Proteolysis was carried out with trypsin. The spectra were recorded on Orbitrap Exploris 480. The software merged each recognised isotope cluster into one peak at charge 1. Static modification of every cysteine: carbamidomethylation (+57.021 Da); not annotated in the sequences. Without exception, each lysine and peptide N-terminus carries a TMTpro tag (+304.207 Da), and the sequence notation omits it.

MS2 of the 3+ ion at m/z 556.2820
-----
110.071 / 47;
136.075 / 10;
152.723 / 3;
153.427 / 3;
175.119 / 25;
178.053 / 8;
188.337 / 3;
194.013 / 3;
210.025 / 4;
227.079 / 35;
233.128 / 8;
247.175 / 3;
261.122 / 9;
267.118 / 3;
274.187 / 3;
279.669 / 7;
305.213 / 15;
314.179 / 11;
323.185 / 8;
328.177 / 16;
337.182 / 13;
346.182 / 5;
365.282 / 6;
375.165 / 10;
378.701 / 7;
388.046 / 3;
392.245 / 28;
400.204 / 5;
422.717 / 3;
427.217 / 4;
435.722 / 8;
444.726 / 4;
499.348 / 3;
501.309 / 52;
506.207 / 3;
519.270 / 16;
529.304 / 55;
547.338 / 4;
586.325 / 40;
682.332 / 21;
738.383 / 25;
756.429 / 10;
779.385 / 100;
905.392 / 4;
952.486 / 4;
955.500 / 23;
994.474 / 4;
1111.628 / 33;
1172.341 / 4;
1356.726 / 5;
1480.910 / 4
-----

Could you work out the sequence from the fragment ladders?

The precursor's neutral mass is 1665.824 Da, given m/z 556.2820 and charge 3+.

y ions in order from the C-terminus, measured from water plus a proton (19.018):
y1 175.119: +156.101 = R
y2 274.187: +99.068 = V
y4 519.270: +245.083 = possibly M + N (order not shown)
y5 682.332: +163.062 = Y
y6 779.385: +97.053 = P
y8 994.474: +215.089 = possibly N + T, or Q + S (order not shown)
How far from the last y ion to MH+? 672.36 = a stretch of undetermined residues

b ions read from the N-terminal end; the starting point is a proton (1.007):
b1 392.245: +391.238 = S with the terminal +304.21
b2 529.304: +137.059 = H
b3 586.325: +57.021 = G

Across the two ladders, b 586.325 to the complement of y 994.474: 87.04 = S

From these steps alone: SHGS{215.089}PY{245.083}VR.

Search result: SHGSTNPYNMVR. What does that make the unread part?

215.089 Da is TN, whose residues add up to 215.091.
245.083 Da is NM, whose residues add up to 245.083.
Total: 1665.822 Da calculated, 1665.824 Da from the precursor.

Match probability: 99%
Annotated peaks: 779.385 y6; 529.304 b2; 501.309 a2; 110.071 imm H; 586.325 b3; 392.245 b1; 175.119 y1; 682.332 y5; 519.270 y4; 328.177 b4-H2O 2+; 305.213 whole tag; 337.182 b4 2+; 136.075 imm Y; 375.165 internal-NPY; 261.122 internal-PY; 233.128 internal-PY-CO; 435.722 b6-H2O 2+; 378.701 b5-H2O 2+; 444.726 b6 2+; 994.474 y8; 274.187 y2; 506.207 internal-PYNM